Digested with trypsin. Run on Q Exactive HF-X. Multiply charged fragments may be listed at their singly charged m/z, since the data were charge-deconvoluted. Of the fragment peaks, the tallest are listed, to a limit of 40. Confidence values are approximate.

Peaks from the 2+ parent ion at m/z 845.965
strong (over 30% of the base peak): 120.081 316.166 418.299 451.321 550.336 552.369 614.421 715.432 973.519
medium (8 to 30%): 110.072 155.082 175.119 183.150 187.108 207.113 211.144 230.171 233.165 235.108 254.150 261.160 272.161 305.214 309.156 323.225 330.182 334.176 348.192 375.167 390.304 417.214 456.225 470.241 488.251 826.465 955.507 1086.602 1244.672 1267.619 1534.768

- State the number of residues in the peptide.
  Residues: 12.

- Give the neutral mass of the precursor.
  The m/z less the proton mass (1.00728), all multiplied by 2, is 1689.915 Da.

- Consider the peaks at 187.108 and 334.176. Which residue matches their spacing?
  The spacing of 147.068 matches phenylalanine (F), whose residue mass is 147.068.

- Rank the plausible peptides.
  1) VSFLSALEEYTK[+304.2071] [very strong, 99%]

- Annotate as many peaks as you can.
  120.08: imm(F), 187.11: b2, 207.11: internal SF-CO, 233.17: internal FL-CO, 235.11: internal SF, 254.15: internal LSA-H2O, 261.16: internal FL, 272.16: internal LSA, 305.21: cleaved tag, 316.17: b3-H2O, 330.18: internal SFL-H2O, 334.18: b3, 348.19: internal SFL, 451.32: y1, 552.37: y2, 715.43: y3, 826.47: y4-H2O, 955.51: y5-H2O, 973.52: y5, 1086.60: y6, 1244.67: y8